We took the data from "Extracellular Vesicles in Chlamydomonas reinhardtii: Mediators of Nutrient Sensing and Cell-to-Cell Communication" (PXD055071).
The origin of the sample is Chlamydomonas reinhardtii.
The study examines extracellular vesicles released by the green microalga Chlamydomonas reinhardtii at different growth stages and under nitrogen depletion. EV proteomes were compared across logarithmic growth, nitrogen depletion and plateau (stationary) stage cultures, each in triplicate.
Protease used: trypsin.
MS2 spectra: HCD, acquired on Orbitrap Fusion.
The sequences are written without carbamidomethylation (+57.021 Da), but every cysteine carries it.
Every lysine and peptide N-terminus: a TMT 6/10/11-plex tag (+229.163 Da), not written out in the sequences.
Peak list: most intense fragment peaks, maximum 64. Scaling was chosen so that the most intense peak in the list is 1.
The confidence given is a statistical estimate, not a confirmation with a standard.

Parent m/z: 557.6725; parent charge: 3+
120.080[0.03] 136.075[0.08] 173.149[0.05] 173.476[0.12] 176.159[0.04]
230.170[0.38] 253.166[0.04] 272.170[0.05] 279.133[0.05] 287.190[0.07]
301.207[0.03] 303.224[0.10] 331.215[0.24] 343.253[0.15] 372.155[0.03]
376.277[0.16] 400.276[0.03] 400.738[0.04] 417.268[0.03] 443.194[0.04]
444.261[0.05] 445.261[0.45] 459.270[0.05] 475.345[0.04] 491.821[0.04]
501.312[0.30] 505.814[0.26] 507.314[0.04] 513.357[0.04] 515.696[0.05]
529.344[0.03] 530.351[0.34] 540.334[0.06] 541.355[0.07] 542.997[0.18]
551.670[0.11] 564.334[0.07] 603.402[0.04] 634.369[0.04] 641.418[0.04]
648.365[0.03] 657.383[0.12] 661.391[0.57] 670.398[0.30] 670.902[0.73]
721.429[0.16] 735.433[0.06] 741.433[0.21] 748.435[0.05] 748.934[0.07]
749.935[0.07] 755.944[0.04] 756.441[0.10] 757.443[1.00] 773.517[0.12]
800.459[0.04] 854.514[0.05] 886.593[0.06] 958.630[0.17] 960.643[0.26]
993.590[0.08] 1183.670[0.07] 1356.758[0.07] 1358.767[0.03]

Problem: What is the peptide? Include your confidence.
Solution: TPLEALRPGMK
Reliability: confident, 99%

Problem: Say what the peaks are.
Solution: 376.28: y1 | 507.31: y2 | 564.33: y3 | 661.39: y4 | 501.31: y7++ | 670.90: y10++ | 331.22: b1 | 541.36: b3 | 670.40: b4 | 741.43: b5 | 854.51: b6 | 505.81: b7++ | 648.37: b10++ | 800.46: y5-NH3 | 400.74: y5-NH3++ | 993.59: b7-NH3 | 303.22: a1 | 400.28: a2 | 513.36: a3 | 551.67: parent-H2O+++ | 230.17: intact tag

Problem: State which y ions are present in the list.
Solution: y1, y2, y3, y4, y7 and y10.

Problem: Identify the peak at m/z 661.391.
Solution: Identity of m/z 661.391: y4 - the last 4 residues (PGMK), charge 1+.